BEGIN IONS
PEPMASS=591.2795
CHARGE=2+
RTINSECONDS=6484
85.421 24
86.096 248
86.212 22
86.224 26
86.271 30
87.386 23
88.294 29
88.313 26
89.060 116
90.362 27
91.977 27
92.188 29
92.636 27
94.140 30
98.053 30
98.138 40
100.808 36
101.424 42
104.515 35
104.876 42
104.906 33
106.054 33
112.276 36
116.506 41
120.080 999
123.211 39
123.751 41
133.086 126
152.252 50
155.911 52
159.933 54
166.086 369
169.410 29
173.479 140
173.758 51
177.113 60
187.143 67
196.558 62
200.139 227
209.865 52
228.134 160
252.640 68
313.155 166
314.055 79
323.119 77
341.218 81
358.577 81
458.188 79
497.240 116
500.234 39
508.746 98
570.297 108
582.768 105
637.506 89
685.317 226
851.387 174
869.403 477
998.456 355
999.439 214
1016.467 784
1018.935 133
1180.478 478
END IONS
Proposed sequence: NLLDNDPSFF
Reliability: secure, 99%
Elemental formula: C54H76N12O18 | Explained intensity: 64% | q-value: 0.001 | Source protein: NEDD8-activating enzyme E1 regulatory subunit (NAE1, Q13564) | Residues: 111-120 | Protein's organism: Homo sapiens | Neutral mass: 1180.544 Da
Assignments: y1+ +F 166.09; y2+ +F 313.16; y4+ +PS 497.24; b2+ +NL 228.13; b3+ +L 341.22; b5+ +DN 570.30; b6+ +D 685.32; b8+ +PS 869.40; b9+ +F 1016.47; b8-H2O+ 851.39; b9-H2O+ 998.46; b9-NH3+ 999.44; a2+ 200.14; precursor-NH3++ 582.77; internal LDND 458.19; immonium L/I 86.10; immonium F 120.08

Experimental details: The material is from Homo sapiens. Recorded for this sample: run type: fraction series; strain: SK-N-MC expressing HLA-A*02:01; material: cells; health: Ewing sarcoma; treatment: untreated; extract: HLA class I peptides (bb7.2 immunoprecipitation); fraction: 4. The peptides went into the measurement without being digested by a protease. The mass spectrometer was Orbitrap Fusion.